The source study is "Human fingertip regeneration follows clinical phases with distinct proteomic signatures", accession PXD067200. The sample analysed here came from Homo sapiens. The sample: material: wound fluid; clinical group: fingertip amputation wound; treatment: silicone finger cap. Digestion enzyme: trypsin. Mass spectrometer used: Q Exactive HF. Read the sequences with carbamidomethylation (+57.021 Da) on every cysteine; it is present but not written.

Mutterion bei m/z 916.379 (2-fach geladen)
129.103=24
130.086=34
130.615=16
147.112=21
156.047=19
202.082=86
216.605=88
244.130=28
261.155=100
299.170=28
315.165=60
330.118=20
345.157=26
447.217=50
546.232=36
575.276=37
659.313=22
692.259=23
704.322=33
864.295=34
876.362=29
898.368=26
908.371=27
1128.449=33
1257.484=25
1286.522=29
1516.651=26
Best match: SNLCALCIGDEQGENK, carrying an aluminium ion in place of three protons (+23.958 Da) at an undetermined site [0.90]
Taxon: Homo sapiens
Annotation: 261.155 is y2 | 202.082 is b2 | 315.165 is b3 | 447.217 is y4 | 575.276 is y5 | 546.232 is b5 | 130.086 is y1-NH3 | 1128.449 is b10 | 704.322 is y6 | 1286.522 is y11 | 244.130 is y2-NH3 | 345.157 is internal LCA | 1257.484 is b11 | 129.103 is y1-H2O | 659.313 is b6 | 147.112 is y1